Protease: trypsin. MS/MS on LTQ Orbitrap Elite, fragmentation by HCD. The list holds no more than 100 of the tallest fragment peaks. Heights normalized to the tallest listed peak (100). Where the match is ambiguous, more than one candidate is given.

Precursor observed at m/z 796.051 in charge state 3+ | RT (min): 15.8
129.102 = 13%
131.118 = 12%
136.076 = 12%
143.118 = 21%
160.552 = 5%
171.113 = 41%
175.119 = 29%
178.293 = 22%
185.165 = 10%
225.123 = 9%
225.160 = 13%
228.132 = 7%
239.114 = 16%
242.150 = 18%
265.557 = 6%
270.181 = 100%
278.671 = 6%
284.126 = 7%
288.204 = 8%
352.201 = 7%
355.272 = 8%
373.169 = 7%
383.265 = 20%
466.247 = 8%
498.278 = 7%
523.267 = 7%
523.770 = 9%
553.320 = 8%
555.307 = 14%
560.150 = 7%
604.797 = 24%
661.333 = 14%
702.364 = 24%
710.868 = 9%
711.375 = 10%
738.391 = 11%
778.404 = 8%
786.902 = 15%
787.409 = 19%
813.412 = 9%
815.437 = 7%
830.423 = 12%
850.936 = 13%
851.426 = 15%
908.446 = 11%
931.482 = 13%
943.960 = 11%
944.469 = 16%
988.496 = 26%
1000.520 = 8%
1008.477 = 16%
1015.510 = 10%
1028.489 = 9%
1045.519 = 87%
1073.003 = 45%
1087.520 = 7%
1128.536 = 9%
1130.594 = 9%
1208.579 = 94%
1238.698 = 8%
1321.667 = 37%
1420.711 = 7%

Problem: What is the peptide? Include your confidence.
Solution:
1) LQEEADQC[+57.0215]RLQAEAQAQELR: 99%

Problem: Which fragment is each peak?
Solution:
175.119 y1
225.123 b2-NH3
242.150 b2
288.204 y2
786.902 y13 2+
787.409 y13 2+ 13C
815.437 y7
850.936 y14 2+
908.446 y15 2+
943.960 y16 2+
944.469 y8
1008.477 y17 2+
1015.510 y9
1073.003 y18 2+
1128.536 y19-NH3 2+
Likely co-fragmented peptide: AVVIYGGTQFGHSVR (2+), giving b2 171.113, b3 270.181, b4 383.265, y4 498.278, y6 702.364, y7 830.423, y9 988.496, y10 1045.519, y11 1208.579, y12 1321.667